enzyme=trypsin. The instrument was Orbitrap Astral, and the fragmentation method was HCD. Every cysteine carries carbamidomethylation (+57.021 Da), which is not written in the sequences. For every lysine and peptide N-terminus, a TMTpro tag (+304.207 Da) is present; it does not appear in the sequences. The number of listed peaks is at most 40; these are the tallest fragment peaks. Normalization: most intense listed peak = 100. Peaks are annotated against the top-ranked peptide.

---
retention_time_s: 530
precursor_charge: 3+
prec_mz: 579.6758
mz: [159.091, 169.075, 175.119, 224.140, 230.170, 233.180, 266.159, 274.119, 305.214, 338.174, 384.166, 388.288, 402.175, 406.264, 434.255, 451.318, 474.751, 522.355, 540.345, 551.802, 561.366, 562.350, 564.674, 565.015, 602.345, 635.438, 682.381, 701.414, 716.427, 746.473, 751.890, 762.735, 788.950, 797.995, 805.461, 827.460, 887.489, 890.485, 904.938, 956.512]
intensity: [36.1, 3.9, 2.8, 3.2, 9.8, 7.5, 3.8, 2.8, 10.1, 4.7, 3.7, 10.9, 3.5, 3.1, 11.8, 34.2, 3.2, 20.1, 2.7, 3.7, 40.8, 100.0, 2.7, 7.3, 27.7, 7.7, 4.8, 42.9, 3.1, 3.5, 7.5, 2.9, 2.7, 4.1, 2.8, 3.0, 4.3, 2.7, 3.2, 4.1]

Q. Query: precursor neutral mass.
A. Evaluating 3 × (m/z − 1.00728) gives 1736.006 Da.

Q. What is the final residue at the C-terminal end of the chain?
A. The residue is lysine (K).

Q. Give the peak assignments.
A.
y1	451.318
y2	522.355
y3	635.438
b1	434.255
b3	602.345
b4	701.414
b5	887.489
y4-NH3	746.473
b6-H2O	956.512
a1	406.264
WS internal	274.119
WSQ-H2O internal	384.166
WSQ internal	402.175
imm(W)	159.091
cleaved tag	305.214

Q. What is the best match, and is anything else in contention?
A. EPAVWSQLAK - confident, 99%

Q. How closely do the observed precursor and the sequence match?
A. Since the calculated m/z is 579.6779, the error works out to -3.6 ppm.

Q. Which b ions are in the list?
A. b1, b3, b4 and b5.

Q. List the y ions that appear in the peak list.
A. y1, y2 and y3.